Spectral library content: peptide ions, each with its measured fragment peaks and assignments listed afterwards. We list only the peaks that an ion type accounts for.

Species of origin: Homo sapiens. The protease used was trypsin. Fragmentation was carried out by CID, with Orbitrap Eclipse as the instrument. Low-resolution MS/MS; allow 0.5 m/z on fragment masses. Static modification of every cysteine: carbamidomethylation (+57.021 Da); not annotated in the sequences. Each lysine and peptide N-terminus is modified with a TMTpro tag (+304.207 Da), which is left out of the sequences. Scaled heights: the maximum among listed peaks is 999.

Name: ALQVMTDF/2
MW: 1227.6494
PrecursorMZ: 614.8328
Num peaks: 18
281.12 151 y2
348.17 97 a1
364.11 54 y3-H2O
376.28 72 b1
382.16 326 y3
489.35 131 b2
513.21 288 y4
589.38 70 a3
600.47 56 b3-NH3
605.91 999 prec-H2O^2
716.51 706 b4
717.47 120 b4+i
847.56 670 b5
848.51 144 b5+i
948.54 432 b6
949.55 98 b6+i
1063.59 378 b7
1064.57 60 b7+i
Probability: 99%